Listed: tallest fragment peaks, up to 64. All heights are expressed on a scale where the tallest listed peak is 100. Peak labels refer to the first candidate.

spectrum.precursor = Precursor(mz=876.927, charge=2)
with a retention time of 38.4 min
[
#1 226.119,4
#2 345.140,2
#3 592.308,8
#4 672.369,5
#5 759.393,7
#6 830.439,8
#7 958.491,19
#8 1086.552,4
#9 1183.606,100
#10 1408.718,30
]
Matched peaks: int. QP at 226.119; b3 at 345.140; y12++ at 592.308; y6 at 672.369; y7 at 759.393; y8 at 830.439; y10 at 958.491; y11 at 1086.552; y12 at 1183.606; y14 at 1408.718
Candidate: SEQPQPQGAASPSALER, probability 90%
PTMs: none
Molecular formula: C72H117N23O28
Calculated mass: 1751.8438 Da
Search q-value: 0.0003
Species: Chlamydomonas reinhardtii
Precursor neutral mass: 1751.839 Da
Order taken from the database: S1-Q3, P4-Q5, G8-A9, P12-R17

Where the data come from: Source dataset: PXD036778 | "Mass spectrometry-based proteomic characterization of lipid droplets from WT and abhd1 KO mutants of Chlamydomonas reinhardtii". Species of origin: Chlamydomonas reinhardtii. Recorded for this sample: material: isolated lipid droplets; treatment: nitrogen starvation; genotype: wild type. Digest: trypsin. The mass spectrometer was Q Exactive HF.